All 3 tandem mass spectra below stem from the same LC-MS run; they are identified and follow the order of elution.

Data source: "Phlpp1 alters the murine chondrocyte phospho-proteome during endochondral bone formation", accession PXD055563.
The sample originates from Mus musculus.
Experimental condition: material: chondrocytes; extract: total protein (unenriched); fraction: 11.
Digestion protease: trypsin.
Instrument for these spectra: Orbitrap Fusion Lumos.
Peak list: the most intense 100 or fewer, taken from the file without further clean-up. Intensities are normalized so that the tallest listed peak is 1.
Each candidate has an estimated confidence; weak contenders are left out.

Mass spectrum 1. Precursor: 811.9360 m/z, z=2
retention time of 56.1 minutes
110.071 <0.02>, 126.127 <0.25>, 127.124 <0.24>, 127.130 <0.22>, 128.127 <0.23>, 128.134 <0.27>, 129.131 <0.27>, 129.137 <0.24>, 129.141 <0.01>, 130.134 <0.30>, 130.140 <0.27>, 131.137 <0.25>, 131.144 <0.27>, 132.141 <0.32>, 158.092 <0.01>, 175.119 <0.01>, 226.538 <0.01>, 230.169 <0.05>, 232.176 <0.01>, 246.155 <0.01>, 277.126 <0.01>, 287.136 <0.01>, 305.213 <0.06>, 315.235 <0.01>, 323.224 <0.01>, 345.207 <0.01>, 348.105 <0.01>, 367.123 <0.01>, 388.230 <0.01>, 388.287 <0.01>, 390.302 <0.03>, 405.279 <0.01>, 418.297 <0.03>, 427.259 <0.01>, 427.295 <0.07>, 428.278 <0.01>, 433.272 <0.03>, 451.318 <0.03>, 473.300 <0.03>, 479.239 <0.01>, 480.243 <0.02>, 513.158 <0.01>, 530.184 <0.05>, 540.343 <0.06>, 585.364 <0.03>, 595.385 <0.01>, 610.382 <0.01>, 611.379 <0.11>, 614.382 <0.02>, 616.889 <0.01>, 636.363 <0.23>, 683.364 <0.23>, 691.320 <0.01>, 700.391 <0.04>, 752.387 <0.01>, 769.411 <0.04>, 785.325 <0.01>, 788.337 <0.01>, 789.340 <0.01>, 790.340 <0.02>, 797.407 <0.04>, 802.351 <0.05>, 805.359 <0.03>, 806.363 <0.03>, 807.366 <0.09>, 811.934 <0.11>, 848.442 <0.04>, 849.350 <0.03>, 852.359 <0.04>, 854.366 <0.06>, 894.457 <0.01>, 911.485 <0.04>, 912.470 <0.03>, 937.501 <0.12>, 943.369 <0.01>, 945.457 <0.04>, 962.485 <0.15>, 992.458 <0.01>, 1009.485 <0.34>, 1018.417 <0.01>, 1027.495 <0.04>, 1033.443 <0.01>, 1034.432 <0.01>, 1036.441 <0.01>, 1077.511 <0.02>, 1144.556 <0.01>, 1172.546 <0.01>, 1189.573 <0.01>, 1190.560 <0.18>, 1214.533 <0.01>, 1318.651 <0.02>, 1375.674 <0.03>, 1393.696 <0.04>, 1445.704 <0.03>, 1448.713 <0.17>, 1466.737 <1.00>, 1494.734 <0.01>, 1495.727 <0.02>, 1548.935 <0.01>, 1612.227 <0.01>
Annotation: 126.13 reporter, 127.12 reporter, 127.13 reporter, 128.13 reporter, 128.13 reporter, 129.13 reporter, 129.14 reporter, 129.14 reporter, 130.13 reporter, 130.14 reporter, 131.14 reporter, 131.14 reporter, 132.14 reporter, 305.21 tag ion, 405.28 a1, 433.27 b1, 451.32 y1, 614.38 y2, 683.36 b3, 769.41 a4, 797.41 b4, 811.93 parent++, 894.46 b5, 992.46 b6-NH3, 1009.49 b6, 1077.51 y6, 1144.56 a7, 1172.55 b7
What it could be:
* [TMTpro]-QIDNPDYK[TMTpro] + a sodium ion in place of a proton (+21.982 Da) (site open), very likely, 90%
Taxon: Mus musculus
Measured neutral mass: 1621.857 Da

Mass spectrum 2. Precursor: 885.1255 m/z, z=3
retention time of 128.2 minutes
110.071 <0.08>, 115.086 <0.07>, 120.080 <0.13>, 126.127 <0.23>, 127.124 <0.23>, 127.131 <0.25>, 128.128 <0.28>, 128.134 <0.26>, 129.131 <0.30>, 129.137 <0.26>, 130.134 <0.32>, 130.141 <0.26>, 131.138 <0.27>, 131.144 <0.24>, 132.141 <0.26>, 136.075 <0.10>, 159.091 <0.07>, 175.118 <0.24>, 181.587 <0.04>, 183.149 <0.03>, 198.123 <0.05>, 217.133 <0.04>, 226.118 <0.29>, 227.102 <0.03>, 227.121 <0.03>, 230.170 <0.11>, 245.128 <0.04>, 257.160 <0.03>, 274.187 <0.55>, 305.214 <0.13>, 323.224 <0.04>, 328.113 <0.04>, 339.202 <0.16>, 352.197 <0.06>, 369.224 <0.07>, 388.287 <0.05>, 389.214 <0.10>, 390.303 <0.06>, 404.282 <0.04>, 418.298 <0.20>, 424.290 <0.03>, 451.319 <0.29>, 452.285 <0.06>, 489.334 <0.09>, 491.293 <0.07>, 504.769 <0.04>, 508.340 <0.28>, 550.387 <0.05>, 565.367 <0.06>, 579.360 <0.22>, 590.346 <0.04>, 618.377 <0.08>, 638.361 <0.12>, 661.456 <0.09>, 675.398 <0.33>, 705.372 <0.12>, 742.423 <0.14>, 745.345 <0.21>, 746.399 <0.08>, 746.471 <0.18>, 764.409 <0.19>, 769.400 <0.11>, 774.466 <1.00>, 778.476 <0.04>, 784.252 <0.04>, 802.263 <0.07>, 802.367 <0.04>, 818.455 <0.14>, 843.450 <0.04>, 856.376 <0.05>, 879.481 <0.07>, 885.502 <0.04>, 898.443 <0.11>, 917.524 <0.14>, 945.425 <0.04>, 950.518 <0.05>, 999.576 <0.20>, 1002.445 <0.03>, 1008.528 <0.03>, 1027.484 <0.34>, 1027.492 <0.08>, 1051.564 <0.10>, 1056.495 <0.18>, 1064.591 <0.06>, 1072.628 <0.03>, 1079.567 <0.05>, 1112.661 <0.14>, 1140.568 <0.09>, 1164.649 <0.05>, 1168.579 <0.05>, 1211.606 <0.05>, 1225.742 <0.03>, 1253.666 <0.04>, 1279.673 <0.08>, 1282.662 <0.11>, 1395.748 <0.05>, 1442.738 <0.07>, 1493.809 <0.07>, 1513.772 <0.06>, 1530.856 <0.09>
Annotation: 110.07 Imm-H, 120.08 Imm-F, 126.13 reporter, 127.12 reporter, 127.13 reporter, 128.13 reporter, 128.13 reporter, 129.13 reporter, 129.14 reporter, 130.13 reporter, 130.14 reporter, 131.14 reporter, 131.14 reporter, 132.14 reporter, 136.08 Imm-Y, 159.09 Imm-W, 175.12 y1, 305.21 tag ion, 352.20 y3-NH3, 369.22 y3, 491.29 b1, 579.36 y5, 638.36 b2, 742.42 y6, 769.40 b3, 879.48 y7, 898.44 b4, 950.52 y8, 1027.49 b5, 1051.56 y9, 1140.57 b6, 1164.65 y10, 1211.61 b7, 1279.67 y11, 1442.74 y12, 1513.77 y13
What it could be:
* [TMTpro]-WFMEEIAYDITAHYPLPPR, very likely, 90%
PTMs: a TMTpro tag on the N-terminus
Calculated mass: 2652.3371 Da
Intensity explained: 43%
Taxon: Mus musculus
Measured neutral mass: 2652.355 Da

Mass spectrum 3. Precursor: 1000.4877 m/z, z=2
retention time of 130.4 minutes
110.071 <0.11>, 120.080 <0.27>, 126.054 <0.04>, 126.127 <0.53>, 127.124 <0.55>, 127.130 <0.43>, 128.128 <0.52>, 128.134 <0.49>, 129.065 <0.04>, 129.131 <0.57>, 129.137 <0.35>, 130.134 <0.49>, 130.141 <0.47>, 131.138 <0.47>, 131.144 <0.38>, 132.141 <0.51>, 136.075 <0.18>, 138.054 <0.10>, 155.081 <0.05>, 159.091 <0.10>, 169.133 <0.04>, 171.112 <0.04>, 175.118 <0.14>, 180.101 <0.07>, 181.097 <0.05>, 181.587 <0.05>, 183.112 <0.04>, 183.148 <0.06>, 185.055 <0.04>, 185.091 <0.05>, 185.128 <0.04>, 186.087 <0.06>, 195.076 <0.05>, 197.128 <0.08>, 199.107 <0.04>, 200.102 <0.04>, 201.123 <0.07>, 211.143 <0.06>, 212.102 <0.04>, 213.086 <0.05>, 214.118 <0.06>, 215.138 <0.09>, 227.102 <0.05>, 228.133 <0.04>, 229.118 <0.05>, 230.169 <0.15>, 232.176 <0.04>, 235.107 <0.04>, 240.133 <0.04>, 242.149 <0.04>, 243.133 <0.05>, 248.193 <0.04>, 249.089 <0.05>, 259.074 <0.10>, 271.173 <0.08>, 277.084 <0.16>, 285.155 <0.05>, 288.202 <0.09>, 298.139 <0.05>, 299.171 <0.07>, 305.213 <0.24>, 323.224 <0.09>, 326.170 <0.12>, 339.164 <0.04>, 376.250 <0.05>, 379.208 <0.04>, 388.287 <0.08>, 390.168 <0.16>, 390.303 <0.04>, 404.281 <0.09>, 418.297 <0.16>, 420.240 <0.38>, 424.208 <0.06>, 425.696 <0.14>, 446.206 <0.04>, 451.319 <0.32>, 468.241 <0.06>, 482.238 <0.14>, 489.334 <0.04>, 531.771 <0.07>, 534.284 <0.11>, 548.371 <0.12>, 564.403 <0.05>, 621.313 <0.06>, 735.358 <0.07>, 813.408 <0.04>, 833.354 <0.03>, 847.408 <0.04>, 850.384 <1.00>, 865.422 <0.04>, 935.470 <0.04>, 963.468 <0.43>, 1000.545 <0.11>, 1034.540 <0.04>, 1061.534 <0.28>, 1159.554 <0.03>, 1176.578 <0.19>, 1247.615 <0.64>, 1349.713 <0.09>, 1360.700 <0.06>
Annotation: 126.13 reporter, 127.12 reporter, 127.13 reporter, 128.13 reporter, 128.13 reporter, 129.13 reporter, 129.14 reporter, 130.13 reporter, 130.14 reporter, 131.14 reporter, 131.14 reporter, 132.14 reporter, 285.16 int VNA, 299.17 int NAI, 305.21 tag ion, 390.17 int IM[Oxidation]E, 420.24 b1, 446.21 int NAIM[Oxidation], 534.28 b2, 621.31 b3, 735.36 b4, 833.35 b5-NH3, 850.38 b5, 935.47 a6, 963.47 b6, 1159.55 b8-NH3, 1176.58 b8, 1247.62 b9, 1360.70 b10
What it could be:
* [TMTpro]-N[Deamidated]NSNDIVNAIM[Oxidation]ELTM, very likely, 95%
PTMs: a TMTpro tag on the N-terminus, deamidation on N1 and oxidation on M11
Calculated mass: 1998.9563 Da
Intensity explained: 63%
Taxon: Mus musculus
Measured neutral mass: 1998.961 Da